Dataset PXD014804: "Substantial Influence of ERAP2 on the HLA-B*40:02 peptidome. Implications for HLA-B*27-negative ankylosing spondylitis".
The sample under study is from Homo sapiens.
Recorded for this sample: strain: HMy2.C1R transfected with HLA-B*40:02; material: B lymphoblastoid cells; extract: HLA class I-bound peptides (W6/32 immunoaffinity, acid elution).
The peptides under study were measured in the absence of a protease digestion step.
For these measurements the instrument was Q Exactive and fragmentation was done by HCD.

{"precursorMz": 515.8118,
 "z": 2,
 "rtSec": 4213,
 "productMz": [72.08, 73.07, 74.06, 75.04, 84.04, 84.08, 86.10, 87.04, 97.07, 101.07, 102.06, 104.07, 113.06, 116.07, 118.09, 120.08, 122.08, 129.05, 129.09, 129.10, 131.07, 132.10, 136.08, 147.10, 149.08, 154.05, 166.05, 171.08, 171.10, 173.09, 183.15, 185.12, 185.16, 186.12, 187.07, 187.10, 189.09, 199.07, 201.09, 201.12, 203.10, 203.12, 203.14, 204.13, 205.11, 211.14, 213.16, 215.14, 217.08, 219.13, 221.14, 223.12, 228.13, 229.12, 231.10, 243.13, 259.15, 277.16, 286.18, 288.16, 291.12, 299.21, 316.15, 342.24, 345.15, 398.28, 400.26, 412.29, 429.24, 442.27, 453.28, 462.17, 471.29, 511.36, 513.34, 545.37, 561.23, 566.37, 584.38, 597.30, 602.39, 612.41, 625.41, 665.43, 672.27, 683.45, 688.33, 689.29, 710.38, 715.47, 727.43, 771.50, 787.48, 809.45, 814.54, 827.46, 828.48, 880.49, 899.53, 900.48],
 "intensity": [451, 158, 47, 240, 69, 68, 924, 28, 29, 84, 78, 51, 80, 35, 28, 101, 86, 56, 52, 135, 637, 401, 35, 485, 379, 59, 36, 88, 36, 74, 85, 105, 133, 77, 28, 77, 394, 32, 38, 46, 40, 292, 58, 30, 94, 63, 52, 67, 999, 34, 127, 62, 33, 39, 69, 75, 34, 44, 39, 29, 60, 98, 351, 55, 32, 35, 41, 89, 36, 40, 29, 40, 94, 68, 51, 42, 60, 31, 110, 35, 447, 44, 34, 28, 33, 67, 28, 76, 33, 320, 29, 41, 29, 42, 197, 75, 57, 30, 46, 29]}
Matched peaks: y1 +L = 132.10, y5 = 545.37, y6 +G = 602.39, y7 +I = 715.47, y8 +V = 814.54, b2 +SE = 217.08, b3 +V = 316.15, b4 +I = 429.24, b7 +GKI = 727.43, b8 +T = 828.48, b9 +A = 899.53, y3-H2O = 286.18, y6-H2O = 584.38, b2-H2O = 199.07, a2 = 189.09, a3 = 288.16, int. TA = 173.09, int. VI-CO = 185.16, int. GK = 186.12, int. EV-CO = 201.12, int. VI = 213.16, int. IT = 215.14, int. EV = 229.12, int. IGK = 299.21, int. VIGK = 398.28, int. GKIT = 400.26, int. IGKI = 412.29, imm(V) = 72.08, imm(T) = 74.06, imm(E-H2O) = 84.04, imm(K-NH3) = 84.08, imm(L/I) = 86.10, imm(E) = 102.06
Leading candidate: SEVIGKITAL
Confidence: high
Modified residues: none
Elemental formula: C46H83N11O15
Error: +2.0 ppm
Bond coverage: 7 of 9
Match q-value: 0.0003
Organism: Homo sapiens
Neutral mass: 1029.609 Da